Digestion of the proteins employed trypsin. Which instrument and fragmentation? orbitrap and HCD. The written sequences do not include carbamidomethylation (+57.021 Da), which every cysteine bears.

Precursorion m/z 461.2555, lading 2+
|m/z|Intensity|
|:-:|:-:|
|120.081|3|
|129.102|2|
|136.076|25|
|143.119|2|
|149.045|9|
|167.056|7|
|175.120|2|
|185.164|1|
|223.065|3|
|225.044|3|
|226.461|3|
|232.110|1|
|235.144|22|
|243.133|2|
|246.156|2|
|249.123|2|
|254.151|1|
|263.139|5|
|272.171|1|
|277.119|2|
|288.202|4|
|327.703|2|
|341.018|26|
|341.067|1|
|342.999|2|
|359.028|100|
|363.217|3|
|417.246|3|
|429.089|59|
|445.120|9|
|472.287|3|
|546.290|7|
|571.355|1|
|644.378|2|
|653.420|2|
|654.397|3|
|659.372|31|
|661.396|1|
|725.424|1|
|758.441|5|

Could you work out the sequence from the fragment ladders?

With a charge of 2+, the precursor at m/z 461.2555 amounts to 920.496 Da as a neutral molecule.

Series: y; read from: C-terminus; start: water plus a proton (19.018):
y1 175.120: +156.102 = R
y2 288.202: +113.082 = L/I
y3 417.246: +129.044 = E
y4 546.290: +129.044 = E
y5 659.372: +113.082 = L/I
y6 758.441: +99.069 = V
The whole peptide (MH+) lies 163.06 above the last y ion, matching Y

Match = YVLEELR, mass (calc.) = 920.497 Da. The masses do not tell L from I, so that choice is not read from the ladders.

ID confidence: 99%
Peak labels: 136.076 is immonium Y | 175.120 is y1 | 235.144 is a2 | 263.139 is b2 | 288.202 is y2 | 417.246 is y3 | 546.290 is y4 | 659.372 is y5 | 758.441 is y6